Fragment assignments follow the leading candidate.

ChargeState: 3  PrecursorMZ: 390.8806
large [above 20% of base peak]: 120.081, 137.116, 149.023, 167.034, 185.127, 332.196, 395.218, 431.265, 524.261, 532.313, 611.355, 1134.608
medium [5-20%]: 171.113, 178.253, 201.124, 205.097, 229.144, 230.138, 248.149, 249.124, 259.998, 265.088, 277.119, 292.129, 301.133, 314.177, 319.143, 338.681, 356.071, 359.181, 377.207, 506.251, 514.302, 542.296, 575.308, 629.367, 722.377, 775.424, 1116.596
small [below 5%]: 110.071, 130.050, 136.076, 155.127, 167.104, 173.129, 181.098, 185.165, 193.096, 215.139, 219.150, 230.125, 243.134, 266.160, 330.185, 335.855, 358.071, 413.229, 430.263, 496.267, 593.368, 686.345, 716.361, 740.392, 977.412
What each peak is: y1 +R(+10.01) (185.127), y2 +F (332.196), y3 +V (431.265), y4 +T (532.313), y5 +P (629.367), b2 +EK(+8.01) (266.160), b3 +F (413.229), y4-H2O (514.302), y5-H2O (611.355), y6-H2O (740.392), b2-H2O (248.149), b3-H2O (395.218), b4-H2O (524.261), TV-CO internal (173.129), TV internal (201.124), FE-CO internal (249.124), FE internal (277.119), immonium F (120.081)
Hits:
  EK(+8.01)FEPTVFR(+10.01): 0.99
Modifications: a heavy SILAC label on K2 and a heavy SILAC label on R9; Mass error: -0.0 ppm; Intensity explained: 46%; Cleavages seen: 7 of 8; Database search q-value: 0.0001; Protein: eIF5-mimic protein 1 (BZW2, Q9Y6E2); Protein positions: 23-31; Order not shown by the fragments: E1-K2

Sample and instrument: The sample was prepared from Homo sapiens. The study identifies proteins that interact with PD-1 in Jurkat T cells expressing Twin-Strep-tagged PD-1 after contact with SILAC heavy-labelled Raji B cells, expressing or lacking PD-L1, that present the superantigen SEE. Cells were analysed before stimulation and after 2 min of stimulation, in three independent replicates. Jurkat-PD-1-OST cells mixed with SILAC heavy (Lys8/Arg10) Raji cells plus SEE, lysed in n-dodecyl-β-maltoside, Strep-Tactin affinity purification, trypsin digestion; Orbitrap Fusion Lumos HCD data-dependent acquisition. Proteolysis: trypsin. Instrument: Orbitrap Fusion Lumos. Where isotope peaks gave a fragment's charge, it was converted to its singly charged m/z.